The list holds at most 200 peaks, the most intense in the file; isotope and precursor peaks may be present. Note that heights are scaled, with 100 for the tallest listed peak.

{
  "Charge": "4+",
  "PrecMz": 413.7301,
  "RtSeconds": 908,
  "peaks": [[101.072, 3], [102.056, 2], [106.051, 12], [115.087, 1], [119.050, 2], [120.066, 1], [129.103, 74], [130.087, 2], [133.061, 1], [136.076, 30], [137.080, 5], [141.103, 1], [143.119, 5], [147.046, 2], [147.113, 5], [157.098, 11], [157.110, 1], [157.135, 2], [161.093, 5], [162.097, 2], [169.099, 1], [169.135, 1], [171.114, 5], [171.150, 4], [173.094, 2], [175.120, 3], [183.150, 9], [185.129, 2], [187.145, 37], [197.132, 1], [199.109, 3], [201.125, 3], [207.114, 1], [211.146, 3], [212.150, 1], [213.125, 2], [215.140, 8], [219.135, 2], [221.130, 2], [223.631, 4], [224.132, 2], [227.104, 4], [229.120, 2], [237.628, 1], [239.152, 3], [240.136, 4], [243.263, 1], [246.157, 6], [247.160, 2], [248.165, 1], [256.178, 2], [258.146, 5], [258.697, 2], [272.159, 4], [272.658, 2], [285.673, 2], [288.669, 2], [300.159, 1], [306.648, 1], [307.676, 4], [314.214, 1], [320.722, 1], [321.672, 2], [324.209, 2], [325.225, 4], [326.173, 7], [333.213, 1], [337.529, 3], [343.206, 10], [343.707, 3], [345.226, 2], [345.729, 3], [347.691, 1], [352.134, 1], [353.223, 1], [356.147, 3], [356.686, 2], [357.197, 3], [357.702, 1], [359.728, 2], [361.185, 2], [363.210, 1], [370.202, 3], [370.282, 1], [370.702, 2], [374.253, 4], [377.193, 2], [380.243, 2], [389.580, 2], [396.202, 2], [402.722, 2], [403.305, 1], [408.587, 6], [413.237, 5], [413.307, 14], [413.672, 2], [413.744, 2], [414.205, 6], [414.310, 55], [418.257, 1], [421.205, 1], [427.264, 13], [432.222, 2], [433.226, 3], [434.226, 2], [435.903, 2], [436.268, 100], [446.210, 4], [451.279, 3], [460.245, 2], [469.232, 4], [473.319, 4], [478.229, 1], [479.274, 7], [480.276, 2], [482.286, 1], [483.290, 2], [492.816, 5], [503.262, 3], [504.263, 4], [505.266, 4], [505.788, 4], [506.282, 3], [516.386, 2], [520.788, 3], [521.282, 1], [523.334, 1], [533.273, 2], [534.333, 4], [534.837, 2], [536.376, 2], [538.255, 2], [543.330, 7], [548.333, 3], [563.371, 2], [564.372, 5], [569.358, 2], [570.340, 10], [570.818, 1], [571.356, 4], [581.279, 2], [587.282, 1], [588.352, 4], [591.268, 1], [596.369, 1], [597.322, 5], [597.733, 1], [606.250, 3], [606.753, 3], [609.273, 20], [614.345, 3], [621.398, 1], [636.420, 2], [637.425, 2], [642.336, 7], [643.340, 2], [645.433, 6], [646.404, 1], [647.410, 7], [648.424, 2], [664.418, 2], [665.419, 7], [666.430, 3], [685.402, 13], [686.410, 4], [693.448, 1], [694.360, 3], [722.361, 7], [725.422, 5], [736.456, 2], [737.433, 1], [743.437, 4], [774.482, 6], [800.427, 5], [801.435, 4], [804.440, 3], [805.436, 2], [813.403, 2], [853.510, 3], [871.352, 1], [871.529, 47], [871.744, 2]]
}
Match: YGRPPAPIDPDVARK
P(correct): 99%
PTMs: none | Elemental formula: C74H118N22O21 | Calculated monoisotopic mass: 1650.8842 Da | Matched intensity: 24% | Bonds covered: 10 of 14 | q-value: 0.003 | Protein match: Oxaloacetate decarboxylase, alpha subunit (SAMN02745219_01775, A0A1M6GL86) | Position in protein: 372-386 | Specificity: one end was not made by the enzyme | Order not shown by the fragments: Y1-R3, P5-A6, A13-R14
Annotated peaks: y1 147.113 | y3 374.253 | y4 473.319 | y5 588.352 | y6 685.402 | y6^2 343.206 | y7 800.427 | y9^2 505.788 | y9^3 337.529 | b3 377.193 | b4^2 237.628 | b6 642.336 | b6^2 321.672 | b7^2 370.202 | y1-H2O 129.103 | y1-NH3 130.087 | y5-H2O 570.340 | y5-H2O^2 285.673 | b7-NH3 722.361 | b11-H2O^2 581.279 | a6 614.345 | immonium Y 136.076 | immonium Y isotope 137.080 | y6^2 isotope 343.707 | b7^2 isotope 370.702 | b6 isotope 643.340 | y6 isotope 686.410 | y7 isotope 801.435

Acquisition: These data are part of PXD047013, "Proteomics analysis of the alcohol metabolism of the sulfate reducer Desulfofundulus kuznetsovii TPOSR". The sample was prepared from Desulfofundulus sp. TPOSR. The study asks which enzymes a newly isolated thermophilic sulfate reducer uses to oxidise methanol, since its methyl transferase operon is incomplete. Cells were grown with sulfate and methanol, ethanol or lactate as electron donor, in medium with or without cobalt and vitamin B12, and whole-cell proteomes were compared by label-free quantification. Conditions of this sample: strain: TPOSR (DSM 110707); genome: GCF_011393055.1; material: cells; treatment: methanol (20 mM) as electron donor; time: mid-exponential phase. The sample was digested using trypsin. The mass spectrometer used was Orbitrap Exploris 480, with HCD as the fragmentation method.